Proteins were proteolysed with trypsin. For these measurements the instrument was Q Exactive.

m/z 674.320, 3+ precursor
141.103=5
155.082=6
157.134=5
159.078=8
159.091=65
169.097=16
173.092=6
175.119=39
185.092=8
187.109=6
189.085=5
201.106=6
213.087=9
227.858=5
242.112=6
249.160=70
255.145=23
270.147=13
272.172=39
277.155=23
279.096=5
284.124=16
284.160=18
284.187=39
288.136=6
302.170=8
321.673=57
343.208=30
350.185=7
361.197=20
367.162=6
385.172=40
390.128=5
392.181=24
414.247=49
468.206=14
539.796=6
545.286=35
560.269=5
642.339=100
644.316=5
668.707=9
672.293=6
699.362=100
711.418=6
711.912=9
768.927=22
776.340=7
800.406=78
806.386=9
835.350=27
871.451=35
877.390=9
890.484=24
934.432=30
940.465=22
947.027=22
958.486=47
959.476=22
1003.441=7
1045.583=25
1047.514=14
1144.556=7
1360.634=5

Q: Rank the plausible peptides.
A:
1) IYDPATDTWSATGPMAAPR: confident

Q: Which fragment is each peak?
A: 141.103 [internal PA-CO]; 155.082 [internal GP]; 159.078 [internal SA]; 159.091 [W immonium]; 169.097 [internal PA]; 173.092 [internal AT]; 175.119 [y1]; 185.092 [internal DP-CO]; 213.087 [internal DP]; 249.160 [a2]; 255.145 [y2-NH3]; 270.147 [internal PAT]; 272.172 [y2]; 277.155 [b2]; 279.096 [internal YD]; 284.124 [internal DPA]; 288.136 [internal TW]; 321.673 [y6²⁺]; 343.208 [y3]; 350.185 [y7²⁺]; 385.172 [internal DPAT]; 392.181 [b3]; 414.247 [y4]; 545.286 [y5]; 560.269 [b5]; 642.339 [y6]; 699.362 [y7]; 776.340 [b7]; 800.406 [y8]; 806.386 [y16-H2O²⁺]; 871.451 [y9]; 877.390 [b8]; 940.465 [y10-H2O]; 958.486 [y10]; 1144.556 [y11]; 1360.634 [y13]

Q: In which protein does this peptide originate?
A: Kelch motif/HYR domain protein (MXAN_6245, Q1CYZ9), residues 363 to 381.

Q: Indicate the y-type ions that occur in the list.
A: y1, y2, y3, y4, y5, y6, y7, y8, y9, y10, y11 and y13.

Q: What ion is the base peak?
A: For m/z 699.362, the assignment is y7: the last 7 residues (GPMAAPR), charge 1+.